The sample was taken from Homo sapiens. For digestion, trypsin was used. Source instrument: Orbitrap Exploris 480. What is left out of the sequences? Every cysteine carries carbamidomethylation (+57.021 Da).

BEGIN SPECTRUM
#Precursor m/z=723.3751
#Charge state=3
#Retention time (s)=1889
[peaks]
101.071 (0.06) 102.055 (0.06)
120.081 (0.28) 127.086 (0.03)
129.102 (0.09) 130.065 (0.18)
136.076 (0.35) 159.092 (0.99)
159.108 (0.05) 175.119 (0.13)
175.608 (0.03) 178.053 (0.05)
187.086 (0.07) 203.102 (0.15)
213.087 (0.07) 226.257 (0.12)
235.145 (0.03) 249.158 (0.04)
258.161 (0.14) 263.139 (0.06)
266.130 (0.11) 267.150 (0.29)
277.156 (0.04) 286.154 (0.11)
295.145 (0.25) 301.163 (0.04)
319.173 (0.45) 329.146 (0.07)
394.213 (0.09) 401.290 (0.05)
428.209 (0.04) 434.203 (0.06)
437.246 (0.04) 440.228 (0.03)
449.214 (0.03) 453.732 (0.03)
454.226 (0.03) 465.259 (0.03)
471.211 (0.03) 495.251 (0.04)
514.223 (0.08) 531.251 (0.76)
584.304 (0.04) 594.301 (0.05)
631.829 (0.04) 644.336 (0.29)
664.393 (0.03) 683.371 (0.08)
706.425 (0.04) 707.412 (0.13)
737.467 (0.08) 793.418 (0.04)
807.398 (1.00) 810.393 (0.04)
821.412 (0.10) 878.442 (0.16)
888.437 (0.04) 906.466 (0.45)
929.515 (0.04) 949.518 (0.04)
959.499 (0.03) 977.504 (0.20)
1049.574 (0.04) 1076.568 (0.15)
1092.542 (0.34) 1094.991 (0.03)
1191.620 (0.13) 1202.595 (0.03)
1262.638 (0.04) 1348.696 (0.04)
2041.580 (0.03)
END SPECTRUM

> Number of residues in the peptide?
Residues: 19.

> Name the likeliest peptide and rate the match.
FFVAEQVGVVWVYLPDGSR, almost certain

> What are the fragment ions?
101.071 [immonium Q], 102.055 [immonium E], 120.081 [immonium F], 136.076 [immonium Y], 159.092 [immonium W], 175.119 [y1], 213.087 [int. PD], 235.145 [int. VY-CO], 249.158 [int. YL-CO], 258.161 [int. VW-CO], 263.139 [int. VY], 266.130 [y5++], 267.150 [a2], 277.156 [int. YL], 286.154 [int. VW], 295.145 [b2], 301.163 [y3-H2O], 319.173 [y3], 329.146 [int. AEQ], 394.213 [b3], 434.203 [y4], 453.732 [y8++], 465.259 [b4], 514.223 [y5-NH3], 531.251 [y5], 594.301 [b5], 644.336 [y6], 807.398 [y7], 821.412 [b7], 878.442 [b8], 906.466 [y8], 949.518 [a9], 959.499 [b9-H2O], 977.504 [b9], 1076.568 [b10], 1092.542 [y9], 1191.620 [y10], 1262.638 [b11]